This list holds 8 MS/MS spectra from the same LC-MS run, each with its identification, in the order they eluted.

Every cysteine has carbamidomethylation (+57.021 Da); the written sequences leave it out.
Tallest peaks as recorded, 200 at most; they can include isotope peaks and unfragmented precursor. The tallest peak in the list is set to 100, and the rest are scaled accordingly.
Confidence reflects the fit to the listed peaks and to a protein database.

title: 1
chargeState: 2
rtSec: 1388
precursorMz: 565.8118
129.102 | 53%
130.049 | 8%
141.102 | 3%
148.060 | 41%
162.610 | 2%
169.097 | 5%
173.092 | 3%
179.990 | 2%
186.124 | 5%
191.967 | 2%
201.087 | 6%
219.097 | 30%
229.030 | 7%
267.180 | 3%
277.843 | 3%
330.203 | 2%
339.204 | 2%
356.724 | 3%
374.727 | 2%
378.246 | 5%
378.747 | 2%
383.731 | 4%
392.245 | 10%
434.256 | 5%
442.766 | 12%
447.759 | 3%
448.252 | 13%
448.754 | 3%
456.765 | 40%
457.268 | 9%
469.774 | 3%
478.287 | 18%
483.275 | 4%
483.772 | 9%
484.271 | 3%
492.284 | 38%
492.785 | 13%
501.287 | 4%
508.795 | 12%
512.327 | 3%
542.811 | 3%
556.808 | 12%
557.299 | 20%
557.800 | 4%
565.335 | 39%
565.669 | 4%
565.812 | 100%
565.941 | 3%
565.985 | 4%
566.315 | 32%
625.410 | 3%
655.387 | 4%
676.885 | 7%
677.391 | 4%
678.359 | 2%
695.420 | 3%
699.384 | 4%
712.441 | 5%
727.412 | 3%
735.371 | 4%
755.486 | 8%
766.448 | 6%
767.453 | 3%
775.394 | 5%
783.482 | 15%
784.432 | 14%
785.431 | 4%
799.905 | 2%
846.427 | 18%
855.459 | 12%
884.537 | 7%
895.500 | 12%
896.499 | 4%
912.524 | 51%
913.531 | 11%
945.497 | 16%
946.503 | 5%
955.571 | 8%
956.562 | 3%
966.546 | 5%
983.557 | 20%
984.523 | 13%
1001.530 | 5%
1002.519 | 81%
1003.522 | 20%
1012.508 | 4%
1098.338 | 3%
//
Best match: KGVARLSAEAE
Reliability: 99%
Could also be: none in contention
Precursor error: -0.1 ppm
Bonds covered: 10 of 10
Organism: Homo sapiens
Measured neutral mass: 1129.609 Da
Marked peaks: 565.812 = parent++, 1002.519 = y10+, 912.524 = b9+, 148.060 = y1+, 456.765 = b9++, 492.284 = b10++, 566.315 = parent++ M+1, 219.097 = y2+, 983.557 = b10+, 557.299 = parent-NH3++, 1003.522 = y10+ M+1, 846.427 = y8+, 945.497 = y9+, 783.482 = b8+, 492.785 = b10++ M+1, 448.252 = b9-NH3++, 556.808 = parent-H2O++, 895.500 = b9-NH3+, 913.531 = b9+ M+1, 392.245 = b8++, 457.268 = b9++ M+1, 483.772 = b10-NH3++, 130.049 = y1-H2O+, 755.486 = a8+, 955.571 = a10+, 201.087 = y2-H2O+, 766.448 = b8-NH3+, 775.394 = y7+, 186.124 = b2+, 169.097 = b2-NH3+, 712.441 = b7+, 946.503 = y9+ M+1, 896.499 = b9-NH3+ M+1, 483.275 = b10-H2O++, 383.731 = b8-NH3++, 557.800 = parent-NH3++ M+1, 484.271 = b10-NH3++ M+1, 695.420 = b7-NH3+, 356.724 = b7++, 625.410 = b6+, 447.759 = b9-H2O++, 512.327 = b5+, 448.754 = b9-NH3++ M+1, 267.180 = b3-H2O+, 767.453 = b8-NH3+ M+1, 339.204 = b4-NH3+

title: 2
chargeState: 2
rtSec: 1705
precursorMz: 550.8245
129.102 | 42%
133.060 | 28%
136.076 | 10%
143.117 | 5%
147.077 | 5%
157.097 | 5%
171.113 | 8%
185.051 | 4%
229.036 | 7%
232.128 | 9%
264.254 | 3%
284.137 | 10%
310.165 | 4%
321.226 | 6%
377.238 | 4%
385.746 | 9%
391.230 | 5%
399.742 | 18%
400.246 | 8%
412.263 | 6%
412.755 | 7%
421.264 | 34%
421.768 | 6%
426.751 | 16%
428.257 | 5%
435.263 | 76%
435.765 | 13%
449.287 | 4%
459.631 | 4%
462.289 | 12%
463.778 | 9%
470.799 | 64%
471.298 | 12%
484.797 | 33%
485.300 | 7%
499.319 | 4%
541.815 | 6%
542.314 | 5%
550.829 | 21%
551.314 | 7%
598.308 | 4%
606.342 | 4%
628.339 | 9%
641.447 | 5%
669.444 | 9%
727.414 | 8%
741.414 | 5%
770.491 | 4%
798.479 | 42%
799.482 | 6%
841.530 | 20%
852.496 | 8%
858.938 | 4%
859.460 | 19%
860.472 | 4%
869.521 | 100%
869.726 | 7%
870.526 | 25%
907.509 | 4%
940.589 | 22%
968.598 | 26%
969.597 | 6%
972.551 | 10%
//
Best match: KITRGIEAVGG
Reliability: 99%
Could also be: none in contention
Precursor error: -0.5 ppm
Bonds covered: 6 of 10
Organism: Homo sapiens
Measured neutral mass: 1099.634 Da
Marked peaks: 869.521 = b8+, 435.263 = b8++, 129.102 = VG-CO internal, 798.479 = b7+, 484.797 = b9++, 133.060 = y2+, 968.598 = b9+, 870.526 = b8+ M+1, 940.589 = a9+, 859.460 = y9+, 399.742 = b7++, 426.751 = b8-NH3++, 435.765 = b8++ M+1, 972.551 = y10+, 669.444 = b6+, 232.128 = y3+, 852.496 = b8-NH3+, 171.113 = GI internal, 400.246 = b7++ M+1, 485.300 = b9++ M+1, 799.482 = b7+ M+1, 969.597 = b9+ M+1, 541.815 = parent-H2O++, 641.447 = a6+, 542.314 = parent-H2O++ M+1, 157.097 = VG internal, 391.230 = b7-NH3++, 143.117 = GI-CO internal, 770.491 = a7+

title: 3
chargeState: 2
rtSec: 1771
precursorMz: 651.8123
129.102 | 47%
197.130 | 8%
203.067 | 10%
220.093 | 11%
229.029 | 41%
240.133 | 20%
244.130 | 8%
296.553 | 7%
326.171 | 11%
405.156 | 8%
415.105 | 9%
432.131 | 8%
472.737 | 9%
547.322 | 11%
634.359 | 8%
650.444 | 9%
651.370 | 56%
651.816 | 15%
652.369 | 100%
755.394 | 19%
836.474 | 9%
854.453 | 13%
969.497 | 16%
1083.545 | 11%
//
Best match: KEPVETAVDNNS
Reliability: 90%
Could also be: none in contention
Precursor error: +0.1 ppm
Bonds covered: 4 of 11
Organism: Homo sapiens
Measured neutral mass: 1301.610 Da
Marked peaks: 240.133 = b2-H2O+, 755.394 = b7+, 969.497 = b9+, 651.816 = parent++, 854.453 = b8+, 220.093 = y2+, 1083.545 = b10+, 326.171 = EPV internal, 203.067 = y2-NH3+, 432.131 = y4-NH3+

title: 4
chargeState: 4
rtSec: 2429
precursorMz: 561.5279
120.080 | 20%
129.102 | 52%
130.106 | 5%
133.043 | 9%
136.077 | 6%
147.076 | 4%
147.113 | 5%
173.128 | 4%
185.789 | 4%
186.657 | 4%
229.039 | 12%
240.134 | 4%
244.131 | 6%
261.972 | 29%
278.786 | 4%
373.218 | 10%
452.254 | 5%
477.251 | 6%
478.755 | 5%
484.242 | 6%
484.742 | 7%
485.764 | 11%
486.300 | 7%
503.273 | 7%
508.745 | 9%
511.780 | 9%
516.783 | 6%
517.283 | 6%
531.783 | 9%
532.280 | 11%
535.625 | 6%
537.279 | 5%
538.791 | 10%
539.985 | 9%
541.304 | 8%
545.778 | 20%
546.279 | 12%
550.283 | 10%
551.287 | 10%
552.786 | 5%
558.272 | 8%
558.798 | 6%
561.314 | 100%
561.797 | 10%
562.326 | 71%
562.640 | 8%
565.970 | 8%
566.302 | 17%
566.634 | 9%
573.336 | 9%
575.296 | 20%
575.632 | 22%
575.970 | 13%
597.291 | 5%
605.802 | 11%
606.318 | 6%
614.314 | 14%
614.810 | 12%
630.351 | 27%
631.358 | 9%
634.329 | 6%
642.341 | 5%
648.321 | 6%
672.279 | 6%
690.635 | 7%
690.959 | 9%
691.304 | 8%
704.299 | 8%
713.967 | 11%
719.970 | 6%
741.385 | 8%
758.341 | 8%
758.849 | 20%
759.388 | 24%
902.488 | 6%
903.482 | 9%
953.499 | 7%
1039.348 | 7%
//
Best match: KEAEEKAALEQPCEGSLTRP
Reliability: 90%
Could also be: none in contention
Precursor error: -3.3 ppm
Bonds covered: 8 of 19
Organism: Homo sapiens
Measured neutral mass: 2242.082 Da
Marked peaks: 630.351 = y6+, 759.388 = y7+, 614.314 = b11++, 485.764 = b9++, 605.802 = b11-NH3++, 373.218 = y3+, 550.283 = b10++, 508.745 = y9++, 631.358 = y6+ M+1, 573.336 = y5+, 133.043 = immonium C(cam), 741.385 = y7-H2O+, 953.499 = b9-NH3+, 486.300 = y4+, 477.251 = b9-NH3++, 240.134 = b2-H2O+

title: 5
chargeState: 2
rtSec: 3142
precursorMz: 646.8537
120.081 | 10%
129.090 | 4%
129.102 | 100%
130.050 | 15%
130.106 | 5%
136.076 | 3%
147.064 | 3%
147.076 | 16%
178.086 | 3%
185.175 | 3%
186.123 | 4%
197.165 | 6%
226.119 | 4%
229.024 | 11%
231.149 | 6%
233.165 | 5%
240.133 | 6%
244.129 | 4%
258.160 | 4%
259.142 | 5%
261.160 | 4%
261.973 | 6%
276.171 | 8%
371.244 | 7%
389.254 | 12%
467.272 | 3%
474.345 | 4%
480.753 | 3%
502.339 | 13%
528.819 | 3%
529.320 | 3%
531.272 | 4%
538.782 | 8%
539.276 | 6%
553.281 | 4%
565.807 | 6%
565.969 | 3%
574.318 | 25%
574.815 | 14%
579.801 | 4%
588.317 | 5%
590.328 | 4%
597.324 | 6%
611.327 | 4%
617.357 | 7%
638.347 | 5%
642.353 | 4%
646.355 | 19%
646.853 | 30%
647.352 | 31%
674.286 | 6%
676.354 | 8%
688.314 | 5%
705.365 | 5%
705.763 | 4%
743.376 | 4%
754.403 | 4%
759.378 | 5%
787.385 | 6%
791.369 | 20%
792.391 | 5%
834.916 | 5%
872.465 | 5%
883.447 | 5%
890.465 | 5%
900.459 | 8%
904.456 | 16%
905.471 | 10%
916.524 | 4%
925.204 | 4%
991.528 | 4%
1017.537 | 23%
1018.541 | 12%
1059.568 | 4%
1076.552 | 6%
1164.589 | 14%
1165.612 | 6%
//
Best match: KFLIDKNGCVV
Reliability: 99%
Could also be: none in contention
Precursor error: -2.3 ppm
Bonds covered: 7 of 10
Organism: Homo sapiens
Measured neutral mass: 1291.693 Da
Marked peaks: 647.352 = parent++ M+1, 646.853 = parent++, 1017.537 = y9+, 791.369 = y7+, 904.456 = y8+, 502.339 = b4+, 1018.541 = y9+ M+1, 389.254 = b3+, 120.081 = immonium F, 676.354 = y6+, 276.171 = b2+, 538.782 = b9++, 371.244 = b3-H2O+, 617.357 = b5+, 1076.552 = b9+, 588.317 = b10++, 638.347 = parent-NH3++, 259.142 = b2-NH3+, 474.345 = a4+, 579.801 = b10-NH3++, 916.524 = b8+, 258.160 = b2-H2O+

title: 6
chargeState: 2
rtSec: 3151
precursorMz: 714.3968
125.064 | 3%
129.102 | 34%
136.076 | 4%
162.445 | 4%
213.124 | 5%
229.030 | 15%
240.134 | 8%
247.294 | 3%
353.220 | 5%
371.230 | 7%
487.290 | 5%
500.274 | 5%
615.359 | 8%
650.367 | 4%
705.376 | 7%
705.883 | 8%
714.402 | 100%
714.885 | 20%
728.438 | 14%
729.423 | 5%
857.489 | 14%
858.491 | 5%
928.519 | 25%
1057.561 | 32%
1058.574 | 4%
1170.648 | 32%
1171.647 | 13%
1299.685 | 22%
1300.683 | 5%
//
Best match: KEIEAEIQALRQ
Reliability: 99%
Could also be: none in contention
Precursor error: +0.7 ppm
Bonds covered: 8 of 11
Organism: Homo sapiens
Measured neutral mass: 1426.779 Da
Marked peaks: 1170.648 = y10+, 1057.561 = y9+, 928.519 = y8+, 1299.685 = y11+, 857.489 = y7+, 728.438 = y6+, 1171.647 = y10+ M+1, 615.359 = y5+, 240.134 = b2-H2O+, 705.883 = parent-NH3++, 371.230 = b3+, 1300.683 = y11+ M+1, 500.274 = b4+, 487.290 = y4+, 858.491 = y7+ M+1, 353.220 = b3-H2O+

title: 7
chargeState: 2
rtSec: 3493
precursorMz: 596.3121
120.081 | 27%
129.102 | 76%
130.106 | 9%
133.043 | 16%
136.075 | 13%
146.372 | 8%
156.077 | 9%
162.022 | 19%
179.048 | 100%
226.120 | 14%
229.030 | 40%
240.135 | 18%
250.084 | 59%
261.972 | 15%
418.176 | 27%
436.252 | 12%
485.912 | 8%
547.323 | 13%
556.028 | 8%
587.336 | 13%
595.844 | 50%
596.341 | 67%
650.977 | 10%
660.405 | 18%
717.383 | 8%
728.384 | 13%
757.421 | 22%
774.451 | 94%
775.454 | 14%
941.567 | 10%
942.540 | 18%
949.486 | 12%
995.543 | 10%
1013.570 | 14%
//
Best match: KATVFLNPAAC
Reliability: 99%
Could also be: none in contention
Precursor error: -1.8 ppm
Bonds covered: 6 of 10
Organism: Homo sapiens
Measured neutral mass: 1190.610 Da
Marked peaks: 179.048 = y1+, 774.451 = b7+, 250.084 = y2+, 120.081 = immonium F, 418.176 = y4+, 757.421 = b7-NH3+, 942.540 = b9+, 240.135 = PAA internal, 660.405 = b6+, 133.043 = immonium C(cam), 1013.570 = b10+, 775.454 = b7+ M+1, 547.323 = b5+, 436.252 = b8++

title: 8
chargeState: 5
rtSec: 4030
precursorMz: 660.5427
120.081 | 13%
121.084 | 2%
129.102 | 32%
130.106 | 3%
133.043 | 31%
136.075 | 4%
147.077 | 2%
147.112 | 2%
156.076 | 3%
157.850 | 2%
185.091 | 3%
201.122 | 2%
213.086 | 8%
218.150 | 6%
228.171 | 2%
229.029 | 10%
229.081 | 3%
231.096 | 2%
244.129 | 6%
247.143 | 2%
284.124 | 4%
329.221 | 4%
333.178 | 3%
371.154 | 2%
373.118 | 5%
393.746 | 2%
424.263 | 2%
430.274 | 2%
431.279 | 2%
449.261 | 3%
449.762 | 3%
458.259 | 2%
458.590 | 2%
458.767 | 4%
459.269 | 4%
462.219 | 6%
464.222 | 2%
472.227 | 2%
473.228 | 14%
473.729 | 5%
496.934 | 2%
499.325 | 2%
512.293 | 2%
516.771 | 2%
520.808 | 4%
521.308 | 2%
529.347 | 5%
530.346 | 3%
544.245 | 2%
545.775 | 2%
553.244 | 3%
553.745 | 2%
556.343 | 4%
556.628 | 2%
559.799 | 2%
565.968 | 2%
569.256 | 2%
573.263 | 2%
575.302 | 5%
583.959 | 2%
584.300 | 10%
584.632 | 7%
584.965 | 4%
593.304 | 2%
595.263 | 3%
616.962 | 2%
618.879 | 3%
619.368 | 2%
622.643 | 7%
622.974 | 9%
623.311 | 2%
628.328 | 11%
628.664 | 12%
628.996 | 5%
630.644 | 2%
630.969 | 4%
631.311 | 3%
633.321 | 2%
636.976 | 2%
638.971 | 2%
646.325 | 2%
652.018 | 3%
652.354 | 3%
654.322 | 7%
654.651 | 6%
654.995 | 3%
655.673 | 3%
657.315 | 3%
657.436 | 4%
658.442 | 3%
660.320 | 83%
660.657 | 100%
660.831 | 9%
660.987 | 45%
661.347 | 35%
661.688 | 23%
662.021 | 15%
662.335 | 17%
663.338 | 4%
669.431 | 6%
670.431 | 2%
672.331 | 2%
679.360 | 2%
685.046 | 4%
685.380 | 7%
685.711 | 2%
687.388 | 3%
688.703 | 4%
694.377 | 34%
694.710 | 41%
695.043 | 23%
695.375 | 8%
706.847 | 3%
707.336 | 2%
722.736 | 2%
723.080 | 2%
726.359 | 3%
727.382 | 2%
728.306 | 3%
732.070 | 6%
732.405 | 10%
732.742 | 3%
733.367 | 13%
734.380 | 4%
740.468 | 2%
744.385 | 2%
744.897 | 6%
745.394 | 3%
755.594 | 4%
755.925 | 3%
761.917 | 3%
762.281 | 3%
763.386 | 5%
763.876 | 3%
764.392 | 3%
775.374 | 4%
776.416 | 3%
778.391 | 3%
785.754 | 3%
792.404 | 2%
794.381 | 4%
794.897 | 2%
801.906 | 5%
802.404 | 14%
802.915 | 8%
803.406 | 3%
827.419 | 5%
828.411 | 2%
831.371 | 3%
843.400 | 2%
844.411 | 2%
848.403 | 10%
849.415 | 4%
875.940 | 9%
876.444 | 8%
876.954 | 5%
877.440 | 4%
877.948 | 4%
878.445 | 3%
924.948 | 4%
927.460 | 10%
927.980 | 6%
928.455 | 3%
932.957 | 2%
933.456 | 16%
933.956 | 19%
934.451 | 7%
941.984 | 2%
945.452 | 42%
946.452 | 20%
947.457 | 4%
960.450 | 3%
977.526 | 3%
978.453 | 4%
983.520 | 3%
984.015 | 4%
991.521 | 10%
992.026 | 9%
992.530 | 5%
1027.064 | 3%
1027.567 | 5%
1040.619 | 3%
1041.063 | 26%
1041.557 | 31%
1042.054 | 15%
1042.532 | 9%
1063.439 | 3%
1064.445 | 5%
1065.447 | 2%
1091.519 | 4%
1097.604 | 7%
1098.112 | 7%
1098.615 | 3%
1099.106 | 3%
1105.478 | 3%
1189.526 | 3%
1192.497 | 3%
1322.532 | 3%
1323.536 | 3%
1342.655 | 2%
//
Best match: KVTVAGLAGKDPVQCSRDVVICPDASLEDAK
Reliability: 99%
Could also be: none in contention
Precursor error: +2.2 ppm
Bonds covered: 21 of 30
Organism: Homo sapiens
Measured neutral mass: 3297.677 Da
Marked peaks: 945.452 = y9+, 694.710 = b20+++ M+1, 694.377 = b20+++, 129.102 = y1-H2O+, 1041.557 = b20++ M+1, 133.043 = immonium C(cam), 1041.063 = b20++, 695.043 = b20+++ M+2, 946.452 = y9+ M+1, 662.335 = y6+, 1042.054 = b20++ M+2, 473.228 = y9++, 733.367 = y7+, 628.664 = b18+++ M+1, 628.328 = b18+++, 848.403 = y8+, 732.405 = b21+++ M+1, 991.521 = b19++, 992.026 = b19++ M+1, 695.375 = b20+++ M+3, 1098.112 = b21++ M+1, 1097.604 = b21++, 218.150 = y2+, 732.070 = b21+++, 669.431 = b7+, 462.219 = y4+, 992.530 = b19++ M+2, 628.996 = b18+++ M+2, 473.729 = y9++ M+1, 575.302 = y5+, 373.118 = CPD internal, 284.124 = PDA internal, 663.338 = y6+ M+1, 556.343 = b6+, 947.457 = y9+ M+2, 329.221 = b3+, 520.808 = b11++, 1040.619 = b11+, 1098.615 = b21++ M+2, 732.742 = b21+++ M+2, 553.244 = y10++, 831.371 = y8-NH3+, 1105.478 = y10+, 618.879 = b13++, 130.106 = y1-H2O+ M+1, 333.178 = y3+, 740.468 = b8+, 371.154 = PDAS internal, 941.984 = b18++, 228.171 = b2+, 201.122 = y2-NH3+, 521.308 = b11++ M+1, 553.745 = y10++ M+1, 670.431 = b7+ M+1, 147.112 = y1+, 464.222 = y9-H2O++, 512.293 = b11-NH3++, 499.325 = b5+, 544.245 = y10-H2O++

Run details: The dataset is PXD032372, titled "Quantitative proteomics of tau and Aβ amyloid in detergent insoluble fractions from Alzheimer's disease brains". Biological source: Homo sapiens. Conditions of this sample: material: frontal cortex; clinical group: Alzheimer's disease. Proteins were cut into peptides with Lys-N. The fragmentation method was HCD, and the measurements were made on Orbitrap Eclipse.